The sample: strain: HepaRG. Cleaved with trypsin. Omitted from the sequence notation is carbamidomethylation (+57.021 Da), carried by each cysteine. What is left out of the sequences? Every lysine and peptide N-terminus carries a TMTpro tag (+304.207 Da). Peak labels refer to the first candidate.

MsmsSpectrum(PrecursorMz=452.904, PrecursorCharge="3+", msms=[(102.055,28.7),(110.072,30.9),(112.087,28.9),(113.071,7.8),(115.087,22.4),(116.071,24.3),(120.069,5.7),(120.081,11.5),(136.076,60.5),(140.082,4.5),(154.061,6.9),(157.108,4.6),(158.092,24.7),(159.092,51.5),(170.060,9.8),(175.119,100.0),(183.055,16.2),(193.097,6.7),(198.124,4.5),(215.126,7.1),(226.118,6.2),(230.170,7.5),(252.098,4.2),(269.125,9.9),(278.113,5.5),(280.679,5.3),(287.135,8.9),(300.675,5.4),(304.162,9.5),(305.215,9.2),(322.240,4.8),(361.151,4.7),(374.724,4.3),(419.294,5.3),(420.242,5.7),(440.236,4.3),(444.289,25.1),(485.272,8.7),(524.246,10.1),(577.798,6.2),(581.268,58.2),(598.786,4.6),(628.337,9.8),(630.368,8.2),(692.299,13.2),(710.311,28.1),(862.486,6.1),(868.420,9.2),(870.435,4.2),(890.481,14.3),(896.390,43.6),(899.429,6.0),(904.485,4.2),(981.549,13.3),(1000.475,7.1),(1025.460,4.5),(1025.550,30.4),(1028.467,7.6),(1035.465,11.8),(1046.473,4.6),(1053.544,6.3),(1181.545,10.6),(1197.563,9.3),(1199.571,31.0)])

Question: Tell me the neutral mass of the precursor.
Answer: 1355.690 Da. Working: subtract the proton mass 1.00728 from the m/z, then multiply by 3.

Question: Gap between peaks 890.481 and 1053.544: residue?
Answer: The two peaks differ by 163.063; this matches tyrosine (Y), residue mass 163.063.

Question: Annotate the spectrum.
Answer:
y1 +R 175.119
y2 +E 304.162
y4 +GY 524.246
y5 +G 581.268
y6 +E 710.311
y7 +W 896.390
b5 890.481
b6 +Y 1053.544
y1-H2O 157.108
y1-NH3 158.092
y2-NH3 287.135
y6-H2O 692.299
b2-NH3 630.368
a5 862.486
a6 1025.550
internal-GGY 278.113
imm(E) 102.055
imm(R-NH3) 112.087
imm(Y) 136.076
imm(W) 159.092
cleaved tag 305.215

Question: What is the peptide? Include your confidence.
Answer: {"RWEGGYER": "firm"}